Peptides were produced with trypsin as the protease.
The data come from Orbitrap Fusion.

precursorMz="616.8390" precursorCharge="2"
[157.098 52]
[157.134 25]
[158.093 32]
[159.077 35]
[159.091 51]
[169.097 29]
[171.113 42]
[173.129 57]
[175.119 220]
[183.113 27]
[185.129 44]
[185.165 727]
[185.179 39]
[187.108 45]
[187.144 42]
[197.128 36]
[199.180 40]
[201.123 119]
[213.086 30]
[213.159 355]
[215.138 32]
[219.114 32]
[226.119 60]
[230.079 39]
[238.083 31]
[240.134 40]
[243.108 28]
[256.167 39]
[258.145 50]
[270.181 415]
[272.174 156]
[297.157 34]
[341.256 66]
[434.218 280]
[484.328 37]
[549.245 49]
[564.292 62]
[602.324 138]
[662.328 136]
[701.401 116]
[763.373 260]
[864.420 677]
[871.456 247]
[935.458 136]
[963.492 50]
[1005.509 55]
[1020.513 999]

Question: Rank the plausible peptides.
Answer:
1. IVGVTTLDC(cam)VR, 99%

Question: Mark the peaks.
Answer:
y1 175.119
y3 434.218
y4 549.245
y5 662.328
y6 763.373
y7 864.420
y8 963.492
y9 1020.513
b2 213.159
b3 270.181
y1-NH3 158.093
a2 185.165
VG internal 157.098
VT-CO internal 173.129
VT-H2O internal 183.113
TL-CO internal 187.144
TL-H2O internal 197.128
VT internal 201.123
TL internal 215.138
GVT-H2O internal 240.134
VGV internal 256.167
GVT internal 258.145

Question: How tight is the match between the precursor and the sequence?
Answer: Theory gives m/z 616.8370; the error is then +3.2 ppm.

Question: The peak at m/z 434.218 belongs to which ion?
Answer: Assignment for m/z 434.218: y3, i.e. the last 3 residues (CVR), charge 1+.